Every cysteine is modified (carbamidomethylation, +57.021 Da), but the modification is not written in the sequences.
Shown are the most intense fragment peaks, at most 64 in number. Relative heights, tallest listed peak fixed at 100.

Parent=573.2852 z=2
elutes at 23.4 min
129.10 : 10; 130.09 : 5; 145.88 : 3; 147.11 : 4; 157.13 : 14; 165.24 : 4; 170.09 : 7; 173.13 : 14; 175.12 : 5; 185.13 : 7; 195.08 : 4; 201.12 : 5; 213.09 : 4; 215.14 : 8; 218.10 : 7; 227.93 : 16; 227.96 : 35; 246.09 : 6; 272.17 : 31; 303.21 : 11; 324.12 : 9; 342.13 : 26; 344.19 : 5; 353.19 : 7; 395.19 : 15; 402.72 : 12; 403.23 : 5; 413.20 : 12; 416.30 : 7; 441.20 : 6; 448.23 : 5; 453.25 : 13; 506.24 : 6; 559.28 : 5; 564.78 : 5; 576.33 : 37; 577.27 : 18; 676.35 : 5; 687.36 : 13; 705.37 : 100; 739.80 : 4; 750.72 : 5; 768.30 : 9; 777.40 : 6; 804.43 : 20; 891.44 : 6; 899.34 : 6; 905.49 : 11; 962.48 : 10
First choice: [Gln->pyro-Glu]-QETVECLRK (99%)
Molecular formula: C47H80N14O17S
Calculated mass: 1144.5547 Da
Mass error: +1.0 ppm
Measured neutral mass: 1144.556 Da
Order not fixed by the main ion series: Q1-E2
Annotated peaks: y5 (705.37) | y4 (576.33) | b3 (342.13) | y6 (804.43) | int(TV-CO) (173.13) | y7²⁺ (453.25) | y5-H2O (687.36) | a4 (413.20) | y6²⁺ (402.72) | y7 (905.49) | y2 (303.21) | y1-H2O (129.10) | b3-H2O (324.12) | y5²⁺ (353.19) | y3 (416.30) | b4 (441.20) | int(TV) (201.12) | y5-H2O²⁺ (344.19) | y1-NH3 (130.09) | y1 (147.11) | a2 (213.09)

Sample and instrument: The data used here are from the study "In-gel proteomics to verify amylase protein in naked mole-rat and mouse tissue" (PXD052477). Species in the dataset: Mus musculus and Heterocephalus glaber. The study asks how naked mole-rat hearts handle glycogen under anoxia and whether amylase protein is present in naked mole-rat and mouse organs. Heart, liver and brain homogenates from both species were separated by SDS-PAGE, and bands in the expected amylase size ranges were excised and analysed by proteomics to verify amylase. Recorded for this sample: extract: in-gel tryptic digest. The proteins had been digested by trypsin. Fragmentation by HCD; spectra measured on Orbitrap Exploris 480.